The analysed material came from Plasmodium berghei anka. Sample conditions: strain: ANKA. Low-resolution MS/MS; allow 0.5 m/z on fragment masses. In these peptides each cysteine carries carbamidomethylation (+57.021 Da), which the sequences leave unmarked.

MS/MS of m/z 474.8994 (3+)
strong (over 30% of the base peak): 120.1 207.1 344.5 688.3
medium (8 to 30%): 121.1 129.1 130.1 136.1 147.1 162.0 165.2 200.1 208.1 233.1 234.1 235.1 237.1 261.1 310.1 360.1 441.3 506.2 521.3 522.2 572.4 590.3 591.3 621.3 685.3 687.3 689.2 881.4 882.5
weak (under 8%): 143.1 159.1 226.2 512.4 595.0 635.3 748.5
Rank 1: SFFCN(+0.98)GHVLVNK
Probability correct: 0.99
Runners-up: none in contention
PTMs: deamidation on N5
Calculated mass: 1421.6762 Da
Intensity explained: 52%
Cleavages seen: 7 of 11
Precursor neutral mass: 1421.676 Da
Residues the ladder does not order: S1-F2, N5-H7, V8-L9
Labelled peaks: F immonium at 120.1, y1-H2O at 129.1, y1 at 147.1, a2 at 207.1, b2 at 235.1, y4++ or y6+++ at 237.1, y2 at 261.1, y3 at 360.1, y8++ at 441.3, y9-H2O++ at 512.4, y9++ at 521.3, y5 at 572.4, y10++ at 595.0, y7-H2O at 748.5, y8 at 881.4, y8 iso1 at 882.5